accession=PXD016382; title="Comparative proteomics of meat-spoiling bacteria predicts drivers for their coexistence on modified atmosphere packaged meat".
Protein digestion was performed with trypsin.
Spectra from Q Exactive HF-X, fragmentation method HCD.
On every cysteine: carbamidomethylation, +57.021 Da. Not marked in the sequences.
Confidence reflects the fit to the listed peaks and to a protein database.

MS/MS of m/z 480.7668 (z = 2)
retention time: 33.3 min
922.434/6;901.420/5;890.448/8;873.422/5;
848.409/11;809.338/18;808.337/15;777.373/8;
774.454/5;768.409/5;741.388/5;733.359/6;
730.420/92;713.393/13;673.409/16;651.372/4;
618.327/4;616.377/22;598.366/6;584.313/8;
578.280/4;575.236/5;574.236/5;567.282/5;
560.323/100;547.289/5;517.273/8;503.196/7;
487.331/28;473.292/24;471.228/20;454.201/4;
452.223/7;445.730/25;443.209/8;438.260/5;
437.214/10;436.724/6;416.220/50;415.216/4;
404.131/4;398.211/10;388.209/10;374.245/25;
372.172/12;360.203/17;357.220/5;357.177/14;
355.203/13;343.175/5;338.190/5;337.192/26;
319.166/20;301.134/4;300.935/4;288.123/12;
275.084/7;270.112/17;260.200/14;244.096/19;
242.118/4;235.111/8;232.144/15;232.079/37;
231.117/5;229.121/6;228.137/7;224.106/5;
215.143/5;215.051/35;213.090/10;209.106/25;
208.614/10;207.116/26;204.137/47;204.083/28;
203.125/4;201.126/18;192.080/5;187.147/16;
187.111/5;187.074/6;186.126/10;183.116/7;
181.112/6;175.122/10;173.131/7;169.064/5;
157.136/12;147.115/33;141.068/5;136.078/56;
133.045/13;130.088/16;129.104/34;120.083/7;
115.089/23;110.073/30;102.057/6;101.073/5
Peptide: EGTISLQGR (99%)
Molecular formula: C39H69N13O15
Explained intensity: 17%
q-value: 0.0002
Source protein: ATP-dependent helicase/deoxyribonuclease subunit B (addB, A0A2X0QQK9)
Stretches of unproven order: E1-G2
Annotation: 101.073 is imm. Q, 102.057 is a1, 169.064 is b2-H2O, 175.122 is y1, 187.074 is b2, 232.144 is y2, 270.112 is b3-H2O, 288.123 is b3, 343.175 is y3-NH3, 360.203 is y3, 473.292 is y4, 560.323 is y5, 673.409 is y6, 774.454 is y7
Likely co-fragmented peptide: AYAHYSDLTPDGK, charge 3, m/z 479.90; its peaks: 147.115 is y1, 204.137 is y2, 235.111 is b2, 319.166 is y3, 416.220 is y4, 443.209 is b4, 517.273 is y5, 808.337 is b7